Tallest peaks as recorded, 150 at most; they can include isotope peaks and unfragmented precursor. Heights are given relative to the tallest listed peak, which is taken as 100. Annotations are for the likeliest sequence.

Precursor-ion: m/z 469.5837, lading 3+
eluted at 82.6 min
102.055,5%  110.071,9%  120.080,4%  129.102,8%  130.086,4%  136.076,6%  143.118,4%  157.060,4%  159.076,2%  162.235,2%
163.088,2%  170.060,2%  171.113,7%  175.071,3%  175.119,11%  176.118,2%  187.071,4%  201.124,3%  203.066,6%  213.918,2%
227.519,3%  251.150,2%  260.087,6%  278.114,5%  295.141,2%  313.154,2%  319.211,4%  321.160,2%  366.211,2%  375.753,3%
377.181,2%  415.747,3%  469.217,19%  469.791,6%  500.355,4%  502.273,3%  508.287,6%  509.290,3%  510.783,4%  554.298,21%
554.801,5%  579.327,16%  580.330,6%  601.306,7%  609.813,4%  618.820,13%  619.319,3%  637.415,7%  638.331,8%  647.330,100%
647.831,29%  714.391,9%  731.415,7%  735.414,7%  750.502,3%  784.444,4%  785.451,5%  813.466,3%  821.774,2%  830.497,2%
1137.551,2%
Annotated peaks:
102.055 → Imm-E
143.118 → a2
159.076 → int GE-CO
171.113 → b2
175.119 → y1
187.071 → int GE
278.114 → int SW(+3.99)
366.211 → y6^2+
377.181 → int SW(+3.99)V
415.747 → y7^2+
502.273 → y8-NH3^2+
510.783 → y8^2+
554.298 → y9^2+
554.801 → y9^2+ isotope
601.306 → y5-NH3
609.813 → y10-H2O^2+
618.820 → y10^2+
619.319 → y10^2+ isotope
638.331 → y11-H2O^2+
647.330 → y11^2+
647.831 → y11^2+ isotope
714.391 → y6-NH3
731.415 → y6
813.466 → y7-NH3
Potential peptides:
1. IGESW(+3.99)VITEGRR 90%
PTMs: oxidation to kynurenine on W5; Elemental formula: C60H99N19O20; Theoretical neutral mass: 1405.7314 Da; Share of listed intensity explained: 60%; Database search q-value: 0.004; Precursor neutral mass: 1405.729 Da

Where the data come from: Organism of origin: Saccharomyces cerevisiae. Experimental condition: material: mitochondria. The protease here was trypsin. Acquisition instrument: Orbitrap Exploris 480.